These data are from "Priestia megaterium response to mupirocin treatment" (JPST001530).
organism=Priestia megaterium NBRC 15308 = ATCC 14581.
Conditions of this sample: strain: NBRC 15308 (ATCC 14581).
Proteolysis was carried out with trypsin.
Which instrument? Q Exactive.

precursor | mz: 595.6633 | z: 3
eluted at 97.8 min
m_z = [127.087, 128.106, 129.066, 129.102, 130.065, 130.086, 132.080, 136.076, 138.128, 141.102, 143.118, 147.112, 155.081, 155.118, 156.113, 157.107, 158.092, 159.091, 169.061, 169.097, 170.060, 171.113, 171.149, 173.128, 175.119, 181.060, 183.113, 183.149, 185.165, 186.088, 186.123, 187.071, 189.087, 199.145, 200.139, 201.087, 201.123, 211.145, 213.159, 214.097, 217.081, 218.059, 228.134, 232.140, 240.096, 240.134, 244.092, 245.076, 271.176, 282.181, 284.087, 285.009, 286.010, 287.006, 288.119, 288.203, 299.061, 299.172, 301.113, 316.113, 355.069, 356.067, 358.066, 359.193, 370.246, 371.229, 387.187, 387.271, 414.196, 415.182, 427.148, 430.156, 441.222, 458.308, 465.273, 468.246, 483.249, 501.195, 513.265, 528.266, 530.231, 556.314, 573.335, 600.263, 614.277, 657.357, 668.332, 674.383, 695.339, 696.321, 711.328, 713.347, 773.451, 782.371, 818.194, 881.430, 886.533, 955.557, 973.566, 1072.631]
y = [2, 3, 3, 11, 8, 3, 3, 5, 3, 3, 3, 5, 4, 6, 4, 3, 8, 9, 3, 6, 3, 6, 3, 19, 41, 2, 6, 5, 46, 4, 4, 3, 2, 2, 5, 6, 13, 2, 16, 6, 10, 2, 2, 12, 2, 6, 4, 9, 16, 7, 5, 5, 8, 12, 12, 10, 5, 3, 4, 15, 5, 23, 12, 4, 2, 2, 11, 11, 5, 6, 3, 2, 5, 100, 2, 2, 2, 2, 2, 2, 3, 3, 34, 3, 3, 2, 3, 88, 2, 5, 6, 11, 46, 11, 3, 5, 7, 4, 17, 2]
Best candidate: VIGQDEAVSLVTDAVIR
Confidence in the match: near certain
Could also be: nothing close
Modified residues: none
Molecular formula: C77H133N21O27
Matched intensity: 69%
Bond coverage: 12 of 16
Protein: Chaperone protein ClpB (clpB, A0A0B6AXN6)
Location: 578-594
Precursor neutral mass: 1783.968 Da
Order not shown by the fragments: V1-I2, G3-D5, E6-A7
Explained peaks:
  143.12 internal IG-CO
  157.11 y1-H2O
  158.09 y1-NH3
  171.11 internal IG
  173.13 internal SL-CO
  175.12 y1
  183.11 internal SL-H2O
  185.17 a2
  186.09 internal GQ
  187.07 internal DA
  189.09 internal TD-CO
  201.09 internal EA
  201.12 internal SL
  213.16 b2
  217.08 internal TD
  244.09 internal QD
  245.08 internal DE
  271.18 y2-NH3
  288.12 internal TDA
  288.20 y2
  299.17 internal IGQ
  301.11 internal GQD
  316.11 internal DEA
  370.25 y3-NH3
  371.23 internal AVSL
  387.19 internal EAVS
  387.27 y3
  414.20 internal IGQD
  415.18 internal DEAV
  430.16 internal GQDE
  458.31 y4
  513.27 b5
  573.34 y5
  657.36 y6-NH3
  674.38 y6
  695.34 b7-H2O
  696.32 b7-NH3
  713.35 b7
  773.45 y7
  881.43 b9-H2O
  886.53 y8
  955.56 y9-H2O
  973.57 y9
  1072.63 y10